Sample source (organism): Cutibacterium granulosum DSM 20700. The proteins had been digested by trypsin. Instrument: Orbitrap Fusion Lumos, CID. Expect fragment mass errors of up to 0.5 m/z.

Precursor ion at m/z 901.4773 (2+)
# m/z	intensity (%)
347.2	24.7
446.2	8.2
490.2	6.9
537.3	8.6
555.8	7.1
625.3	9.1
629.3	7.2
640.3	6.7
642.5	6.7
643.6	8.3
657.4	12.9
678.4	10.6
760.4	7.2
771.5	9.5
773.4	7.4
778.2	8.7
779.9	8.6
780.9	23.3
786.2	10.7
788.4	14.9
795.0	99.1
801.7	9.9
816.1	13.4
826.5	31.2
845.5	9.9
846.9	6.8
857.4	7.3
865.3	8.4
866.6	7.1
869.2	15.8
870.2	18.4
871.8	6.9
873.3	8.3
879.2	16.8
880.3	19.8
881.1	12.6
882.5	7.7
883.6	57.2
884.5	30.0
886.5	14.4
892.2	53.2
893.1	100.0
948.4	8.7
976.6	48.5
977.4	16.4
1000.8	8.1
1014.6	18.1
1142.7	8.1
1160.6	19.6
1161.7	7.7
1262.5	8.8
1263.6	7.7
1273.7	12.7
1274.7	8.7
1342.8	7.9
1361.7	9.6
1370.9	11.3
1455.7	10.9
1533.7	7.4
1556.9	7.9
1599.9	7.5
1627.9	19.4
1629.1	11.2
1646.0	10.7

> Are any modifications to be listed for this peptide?
None.

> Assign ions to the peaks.
- y6, 642.5
- y8 +PS, 826.5
- y10 +GM, 1014.6
- y13 +GAM, 1273.7
- y17, 1646.0
- b7, 657.4
- b8 +M, 788.4
- b9 +G, 845.5
- b10 +M, 976.6
- b12 +PS, 1160.6
- b14 +PI, 1370.9
- b16 +SV, 1556.9
- b17 +A, 1627.9
- b7-NH3, 640.3
- b8-NH3, 771.5
- a8, 760.4
- a17, 1599.9
- precursor-H2O++, 892.2
- b10 isotope, 977.4
- b12 isotope, 1161.7
- y13 isotope, 1274.7
- b17 isotope, 1629.1

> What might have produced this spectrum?
RLTASGAMGMPSPISVAR, 0.99

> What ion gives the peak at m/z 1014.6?
For m/z 1014.6, the assignment is y10: the last 10 residues (GMPSPISVAR), charge 1+.

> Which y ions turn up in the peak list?
y6, y8, y10, y13 and y17.

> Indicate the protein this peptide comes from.
NAD(+) diphosphatase (H641_02217, U1F1S5), residues 295 to 312; the same sequence is also encoded elsewhere (other genes: 2).

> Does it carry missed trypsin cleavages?
After R1; 1 in total.